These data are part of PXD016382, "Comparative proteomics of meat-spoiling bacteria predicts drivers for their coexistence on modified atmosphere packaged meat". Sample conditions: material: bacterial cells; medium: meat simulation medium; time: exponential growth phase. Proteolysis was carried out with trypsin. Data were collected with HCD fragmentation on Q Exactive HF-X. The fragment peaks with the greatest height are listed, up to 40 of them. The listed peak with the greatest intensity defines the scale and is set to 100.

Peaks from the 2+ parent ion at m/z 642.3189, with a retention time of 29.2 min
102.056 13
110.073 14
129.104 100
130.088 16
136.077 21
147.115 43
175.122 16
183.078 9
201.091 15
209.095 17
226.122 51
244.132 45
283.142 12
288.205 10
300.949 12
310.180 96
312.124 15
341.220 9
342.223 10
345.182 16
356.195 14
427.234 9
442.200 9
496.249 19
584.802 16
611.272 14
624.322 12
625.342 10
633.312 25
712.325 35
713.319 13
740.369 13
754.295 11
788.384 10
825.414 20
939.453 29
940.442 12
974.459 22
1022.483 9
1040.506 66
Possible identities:
- DKTNLTDADYK - 99%
Chemical formula: C54H86N14O22; Calculated monoisotopic mass: 1282.6041 Da; Mass error: +14.9 ppm; Bond coverage: 9 of 10
Ions assigned:
102.056 13 n/a
110.073 14 n/a
129.104 100 y1-H2O
130.088 16 y1-NH3
136.077 21 imm(Y)
147.115 43 y1
175.122 16 n/a
183.078 9 n/a
201.091 15 n/a
209.095 17 n/a
226.122 51 b2-H2O
244.132 45 b2
283.142 12 n/a
288.205 10 n/a
300.949 12 n/a
310.180 96 y2
312.124 15 n/a
341.220 9 n/a
342.223 10 n/a
345.182 16 b3
356.195 14 n/a
427.234 9 n/a
442.200 9 b4-NH3
496.249 19 y4
584.802 16 y10++
611.272 14 y5
624.322 12 n/a
625.342 10 n/a
633.312 25 precursor-H2O++
712.325 35 y6
713.319 13 n/a
740.369 13 n/a
754.295 11 n/a
788.384 10 b7
825.414 20 y7
939.453 29 y8
940.442 12 n/a
974.459 22 b9
1022.483 9 y9-H2O
1040.506 66 y9